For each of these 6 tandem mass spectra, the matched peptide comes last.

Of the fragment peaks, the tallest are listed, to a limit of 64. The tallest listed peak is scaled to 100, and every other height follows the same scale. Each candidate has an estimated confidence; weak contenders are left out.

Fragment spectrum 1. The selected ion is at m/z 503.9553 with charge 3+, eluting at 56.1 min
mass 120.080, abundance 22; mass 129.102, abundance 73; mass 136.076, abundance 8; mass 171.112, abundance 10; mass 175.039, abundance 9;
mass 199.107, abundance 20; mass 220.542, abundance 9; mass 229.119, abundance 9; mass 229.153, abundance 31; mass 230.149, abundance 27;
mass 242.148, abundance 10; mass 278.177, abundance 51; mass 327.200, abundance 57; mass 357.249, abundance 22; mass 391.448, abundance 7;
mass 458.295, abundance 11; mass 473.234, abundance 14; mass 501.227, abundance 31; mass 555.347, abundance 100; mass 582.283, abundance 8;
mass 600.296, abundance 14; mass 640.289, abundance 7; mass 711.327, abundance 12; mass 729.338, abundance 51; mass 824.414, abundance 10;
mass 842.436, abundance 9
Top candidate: SGDAGIVELIPTKPL
Assignment confidence: near certain, 99%
Monoisotopic mass: 1508.8450 Da
Precursor error: -0.6 ppm
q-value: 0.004
Interpreted peaks: GI internal (171.112); PT internal (199.107); VE internal (229.119); y2 (229.153); TK internal (230.149); AGI internal (242.148); y5 2+ (278.177); PTK internal (327.200); y3 (357.249); y4 (458.295); a6 (473.234); b6 (501.227); y5 (555.347); b7-H2O (582.283); b7 (600.296); b8-H2O (711.327); b8 (729.338); b9-H2O (824.414)

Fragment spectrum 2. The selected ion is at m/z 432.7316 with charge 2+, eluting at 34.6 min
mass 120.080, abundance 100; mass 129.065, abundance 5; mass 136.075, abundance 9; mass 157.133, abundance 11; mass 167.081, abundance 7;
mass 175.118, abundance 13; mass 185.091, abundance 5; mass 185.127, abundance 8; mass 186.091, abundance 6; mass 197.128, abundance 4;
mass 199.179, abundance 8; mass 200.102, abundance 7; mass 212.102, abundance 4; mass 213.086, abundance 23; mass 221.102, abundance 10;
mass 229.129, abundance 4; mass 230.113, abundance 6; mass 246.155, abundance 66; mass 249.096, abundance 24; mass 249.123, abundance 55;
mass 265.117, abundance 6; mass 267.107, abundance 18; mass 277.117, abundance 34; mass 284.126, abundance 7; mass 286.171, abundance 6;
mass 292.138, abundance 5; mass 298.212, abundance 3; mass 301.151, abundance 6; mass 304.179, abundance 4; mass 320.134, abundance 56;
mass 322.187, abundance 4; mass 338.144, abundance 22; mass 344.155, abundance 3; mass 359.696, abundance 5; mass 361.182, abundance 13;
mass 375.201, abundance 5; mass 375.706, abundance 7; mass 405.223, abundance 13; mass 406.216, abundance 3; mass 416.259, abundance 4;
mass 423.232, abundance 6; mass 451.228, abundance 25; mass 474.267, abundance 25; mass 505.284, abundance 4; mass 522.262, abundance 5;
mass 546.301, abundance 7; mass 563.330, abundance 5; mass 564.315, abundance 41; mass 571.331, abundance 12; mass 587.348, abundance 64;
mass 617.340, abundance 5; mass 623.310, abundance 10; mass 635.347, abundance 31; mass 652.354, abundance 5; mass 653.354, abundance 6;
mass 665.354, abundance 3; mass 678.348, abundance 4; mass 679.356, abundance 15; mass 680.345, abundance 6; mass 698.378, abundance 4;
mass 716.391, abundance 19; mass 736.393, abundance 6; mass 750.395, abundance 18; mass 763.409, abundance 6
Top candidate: FEIIDAR with an M+1 precursor
Assignment confidence: very likely, 90%
Monoisotopic mass: 862.4549 Da
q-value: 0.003
Interpreted peaks: imm F (120.080); y1 (175.118); y2-NH3 (229.129); y2 (246.155); a2 (249.123); b2 (277.117); y3-NH3 (344.155); y3 (361.182); parent-H2O 2+ (423.232); y4 (474.267); y5 (587.348); y6-H2O (698.378); y6 (716.391)

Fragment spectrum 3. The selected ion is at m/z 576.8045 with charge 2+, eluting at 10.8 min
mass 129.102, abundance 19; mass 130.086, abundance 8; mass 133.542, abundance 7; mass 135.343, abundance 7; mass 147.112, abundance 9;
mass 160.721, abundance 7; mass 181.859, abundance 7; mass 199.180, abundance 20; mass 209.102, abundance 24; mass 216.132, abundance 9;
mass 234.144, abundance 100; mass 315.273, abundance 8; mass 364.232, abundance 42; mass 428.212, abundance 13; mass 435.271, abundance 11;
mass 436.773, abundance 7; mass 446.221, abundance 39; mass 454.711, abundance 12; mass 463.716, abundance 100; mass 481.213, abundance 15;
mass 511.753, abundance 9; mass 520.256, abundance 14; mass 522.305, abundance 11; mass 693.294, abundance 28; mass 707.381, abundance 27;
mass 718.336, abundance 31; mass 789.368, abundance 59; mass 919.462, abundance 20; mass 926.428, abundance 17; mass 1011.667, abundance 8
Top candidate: ILHASGQPN(deam)SK
Assignment confidence: near certain, 99%
Monoisotopic mass: 1151.5935 Da
Precursor error: +0.8 ppm
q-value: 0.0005
Interpreted peaks: y1-H2O (129.102); y1-NH3 (130.086); y1 (147.112); a2 (199.180); HA internal (209.102); y2-H2O (216.132); y2 (234.144); b3 (364.232); y4-H2O (428.212); b4 (435.271); y4 (446.221); y9-H2O 2+ (454.711); y9 2+ (463.716); y10-NH3 2+ (511.753); y10 2+ (520.256); b5 (522.305); b7 (707.381); y7 (718.336); y8 (789.368); b9 (919.462); y9 (926.428)

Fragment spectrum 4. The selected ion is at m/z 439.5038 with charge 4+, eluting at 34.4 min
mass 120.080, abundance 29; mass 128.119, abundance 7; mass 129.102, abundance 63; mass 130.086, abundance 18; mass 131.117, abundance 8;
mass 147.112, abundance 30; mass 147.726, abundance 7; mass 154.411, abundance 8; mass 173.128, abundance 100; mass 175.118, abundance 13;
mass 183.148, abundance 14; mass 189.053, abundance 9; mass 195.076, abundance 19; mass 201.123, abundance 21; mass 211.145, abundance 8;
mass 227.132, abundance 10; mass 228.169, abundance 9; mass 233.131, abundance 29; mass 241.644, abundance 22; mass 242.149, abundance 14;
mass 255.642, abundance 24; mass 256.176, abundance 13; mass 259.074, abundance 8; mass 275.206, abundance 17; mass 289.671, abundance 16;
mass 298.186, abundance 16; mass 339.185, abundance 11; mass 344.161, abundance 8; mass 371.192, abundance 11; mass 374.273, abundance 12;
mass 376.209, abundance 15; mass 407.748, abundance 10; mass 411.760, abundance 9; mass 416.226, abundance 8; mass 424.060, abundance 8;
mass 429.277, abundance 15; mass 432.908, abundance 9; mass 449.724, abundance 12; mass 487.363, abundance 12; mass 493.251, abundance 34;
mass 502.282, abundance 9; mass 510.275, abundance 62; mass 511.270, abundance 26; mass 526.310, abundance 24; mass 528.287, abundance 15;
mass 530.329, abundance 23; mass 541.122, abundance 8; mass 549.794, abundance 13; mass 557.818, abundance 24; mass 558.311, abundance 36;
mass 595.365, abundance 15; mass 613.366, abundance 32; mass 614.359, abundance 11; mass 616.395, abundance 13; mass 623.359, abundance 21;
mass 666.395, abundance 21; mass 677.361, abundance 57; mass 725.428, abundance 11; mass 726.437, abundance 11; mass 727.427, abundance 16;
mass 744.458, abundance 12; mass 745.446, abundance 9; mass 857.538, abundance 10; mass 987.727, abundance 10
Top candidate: RVQS(-h2o)GIQM(ox)LQEIVKK
Assignment confidence: very likely, 85%
Monoisotopic mass: 1753.9873 Da
Precursor error: -0.7 ppm
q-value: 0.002
Interpreted peaks: b2-NH3 2+ (120.080); y1-H2O (129.102); y1-NH3 (130.086); y1 (147.112); b4 2+ (227.132); b5 2+ (255.642); b2 (256.176); y2 (275.206); LQE internal (371.192); y3 (374.273); b7 2+ (376.209); y7 2+ (429.277); b8 2+ (449.724); y4 (487.363); b5-NH3 (493.251); b5 (510.275); y9-H2O 2+ (557.818); y9-NH3 2+ (558.311); a6 (595.365); y10-H2O 2+ (614.359); y5 (616.395); b6 (623.359); y6-H2O (726.437); y6-NH3 (727.427); y6 (744.458); y7 (857.538)

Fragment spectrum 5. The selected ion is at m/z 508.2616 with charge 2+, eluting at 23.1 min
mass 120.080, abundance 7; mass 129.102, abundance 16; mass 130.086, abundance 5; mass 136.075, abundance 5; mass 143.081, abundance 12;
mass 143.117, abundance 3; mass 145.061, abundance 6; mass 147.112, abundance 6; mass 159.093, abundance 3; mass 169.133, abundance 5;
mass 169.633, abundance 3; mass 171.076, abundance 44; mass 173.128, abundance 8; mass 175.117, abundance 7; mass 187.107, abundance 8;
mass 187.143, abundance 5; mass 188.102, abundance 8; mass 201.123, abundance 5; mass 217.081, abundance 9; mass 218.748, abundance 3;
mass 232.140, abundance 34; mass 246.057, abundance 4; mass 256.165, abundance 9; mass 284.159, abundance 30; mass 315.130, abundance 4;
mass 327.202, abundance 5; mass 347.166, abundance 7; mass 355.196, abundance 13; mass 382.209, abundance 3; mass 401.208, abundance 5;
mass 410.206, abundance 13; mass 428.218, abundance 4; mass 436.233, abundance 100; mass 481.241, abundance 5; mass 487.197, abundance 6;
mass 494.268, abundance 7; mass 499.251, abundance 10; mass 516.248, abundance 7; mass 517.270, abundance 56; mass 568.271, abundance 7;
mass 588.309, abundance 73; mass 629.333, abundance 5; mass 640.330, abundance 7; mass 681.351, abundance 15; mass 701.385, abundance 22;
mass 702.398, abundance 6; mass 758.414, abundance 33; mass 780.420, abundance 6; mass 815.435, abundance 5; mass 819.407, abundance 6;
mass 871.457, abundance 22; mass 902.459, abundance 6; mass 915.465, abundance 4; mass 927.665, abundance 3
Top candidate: GSP(ox)GLAGIDGR
Assignment confidence: very likely, 90%
Monoisotopic mass: 1014.5094 Da
Precursor error: -0.8 ppm
Interpreted peaks: P(ox)G-CO internal (143.081); b2 (145.061); P(ox)G internal (171.076); y1 (175.117); y2 (232.140); P(ox)GL internal (284.159); b4 (315.130); y3 (347.166); P(ox)GLA internal (355.196); b5-H2O (410.206); b5 (428.218); y9 2+ (436.233); b6-H2O (481.241); b6 (499.251); y5 (517.270); y6 (588.309); y7 (701.385); y8 (758.414); y9 (871.457)

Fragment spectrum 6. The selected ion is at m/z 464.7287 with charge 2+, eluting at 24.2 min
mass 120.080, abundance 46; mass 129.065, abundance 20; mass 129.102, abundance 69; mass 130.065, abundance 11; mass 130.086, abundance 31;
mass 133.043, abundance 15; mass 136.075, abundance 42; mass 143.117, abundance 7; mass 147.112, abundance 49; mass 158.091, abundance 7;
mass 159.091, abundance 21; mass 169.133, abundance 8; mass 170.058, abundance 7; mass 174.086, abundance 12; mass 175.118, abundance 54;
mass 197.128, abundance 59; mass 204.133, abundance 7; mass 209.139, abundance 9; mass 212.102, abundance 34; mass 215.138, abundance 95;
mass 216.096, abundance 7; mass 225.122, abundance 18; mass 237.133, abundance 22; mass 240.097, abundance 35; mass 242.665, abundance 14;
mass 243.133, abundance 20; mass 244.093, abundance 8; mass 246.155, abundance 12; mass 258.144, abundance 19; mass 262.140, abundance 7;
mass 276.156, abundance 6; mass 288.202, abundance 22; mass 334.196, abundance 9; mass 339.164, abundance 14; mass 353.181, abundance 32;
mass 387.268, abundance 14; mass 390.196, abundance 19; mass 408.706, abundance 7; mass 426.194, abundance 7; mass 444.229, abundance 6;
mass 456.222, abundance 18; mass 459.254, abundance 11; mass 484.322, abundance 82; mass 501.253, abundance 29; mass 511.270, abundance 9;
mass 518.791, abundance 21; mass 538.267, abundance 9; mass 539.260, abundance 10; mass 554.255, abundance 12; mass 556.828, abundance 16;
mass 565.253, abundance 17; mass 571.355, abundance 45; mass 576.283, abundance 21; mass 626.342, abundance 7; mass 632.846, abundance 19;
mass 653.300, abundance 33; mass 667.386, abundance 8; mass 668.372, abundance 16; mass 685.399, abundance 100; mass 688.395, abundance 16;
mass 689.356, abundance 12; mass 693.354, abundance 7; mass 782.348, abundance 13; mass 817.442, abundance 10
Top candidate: QE(-h2o)LWNEK
Assignment confidence: very likely, 90%
Monoisotopic mass: 927.4450 Da
Precursor error: -2.3 ppm
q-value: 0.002
Interpreted peaks: y1-H2O (129.102); y1-NH3 (130.086); y1 (147.112); imm W (159.091); a2 (212.102); b2 (240.097); y2-H2O (258.144); y2 (276.156); b3 (353.181); y3 (390.196); parent-NH3 2+ (456.222); b4 (539.260); y4 (576.283); b5 (653.300); y5 (689.356); b6 (782.348)

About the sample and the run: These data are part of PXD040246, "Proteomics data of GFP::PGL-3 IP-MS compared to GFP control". Species sampled: Caenorhabditis elegans. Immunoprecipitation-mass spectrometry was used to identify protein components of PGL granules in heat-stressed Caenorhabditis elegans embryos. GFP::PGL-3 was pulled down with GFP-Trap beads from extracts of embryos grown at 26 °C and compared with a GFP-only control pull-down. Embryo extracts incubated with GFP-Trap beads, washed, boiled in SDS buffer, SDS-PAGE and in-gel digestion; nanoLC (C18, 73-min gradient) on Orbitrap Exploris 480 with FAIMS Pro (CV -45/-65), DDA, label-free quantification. Sample conditions: material: embryos; treatment: heat stress (26 °C); extract: GFP-Trap immunoprecipitation. The digesting enzyme was trypsin. Acquisition details: instrument Orbitrap Exploris 480, fragmentation HCD.